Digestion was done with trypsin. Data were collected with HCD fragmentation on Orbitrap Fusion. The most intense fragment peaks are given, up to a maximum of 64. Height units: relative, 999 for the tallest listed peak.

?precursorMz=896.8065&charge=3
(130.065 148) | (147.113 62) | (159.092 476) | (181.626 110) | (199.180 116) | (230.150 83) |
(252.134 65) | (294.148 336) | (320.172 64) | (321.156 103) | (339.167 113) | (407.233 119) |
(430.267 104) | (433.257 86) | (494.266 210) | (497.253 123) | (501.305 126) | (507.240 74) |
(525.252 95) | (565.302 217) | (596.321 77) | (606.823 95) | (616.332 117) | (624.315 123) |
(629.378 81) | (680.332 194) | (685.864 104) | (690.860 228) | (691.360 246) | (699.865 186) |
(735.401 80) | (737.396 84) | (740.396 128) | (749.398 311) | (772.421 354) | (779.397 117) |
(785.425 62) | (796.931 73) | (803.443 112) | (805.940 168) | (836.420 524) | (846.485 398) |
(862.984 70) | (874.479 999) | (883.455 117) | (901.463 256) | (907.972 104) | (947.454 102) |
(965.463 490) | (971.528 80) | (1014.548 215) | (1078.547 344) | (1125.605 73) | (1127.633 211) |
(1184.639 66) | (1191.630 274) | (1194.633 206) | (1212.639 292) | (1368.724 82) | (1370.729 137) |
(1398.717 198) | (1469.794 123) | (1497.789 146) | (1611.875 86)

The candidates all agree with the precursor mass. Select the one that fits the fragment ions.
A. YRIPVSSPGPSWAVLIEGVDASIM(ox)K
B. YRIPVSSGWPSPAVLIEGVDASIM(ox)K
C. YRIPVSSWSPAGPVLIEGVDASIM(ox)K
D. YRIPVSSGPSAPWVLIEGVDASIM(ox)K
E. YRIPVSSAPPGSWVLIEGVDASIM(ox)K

Which one? E, YRIPVSSAPPGSWVLIEGVDASIM(ox)K. For the b and y ions, the match counts are 21 for A, 21 for B, 21 for C, 23 for D and 27 for E.

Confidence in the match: very high
Fragment assignments:
- y1, 147.113
- y2, 294.148
- y3, 407.233
- y4, 494.266
- y5, 565.302
- y6, 680.332
- y7, 779.397
- y8, 836.420
- y9, 965.463
- y10, 1078.547
- y11, 1191.630
- y11²⁺, 596.321
- y17²⁺, 907.972
- b2, 320.172
- b3, 433.257
- b5, 629.378
- b7, 803.443
- b8, 874.479
- b9, 971.528
- b11, 1125.605
- b12, 1212.639
- b12²⁺, 606.823
- b13, 1398.717
- b13²⁺, 699.865
- b14, 1497.789
- b14²⁺, 749.398
- b15²⁺, 805.940
- y2-CH4SO, 230.150
- y4-CH4SO, 430.267
- y5-CH4SO, 501.305
- y6-CH4SO, 616.332
- y8-CH4SO, 772.421
- y9-CH4SO, 901.463
- y9-H2O, 947.454
- y10-CH4SO, 1014.548
- y11-CH4SO, 1127.633
- b7-H2O, 785.425
- b12-H2O, 1194.633
- b13-H2O²⁺, 690.860
- b14-H2O²⁺, 740.396
- b15-H2O²⁺, 796.931
- a8, 846.485
- a12, 1184.639
- a13, 1370.729
- a14, 1469.794
- internal PPG, 252.134
- internal PPGS, 339.167
- internal PPGSWV, 624.315
- imm W, 159.092
- b13-H2O²⁺ iso1, 691.360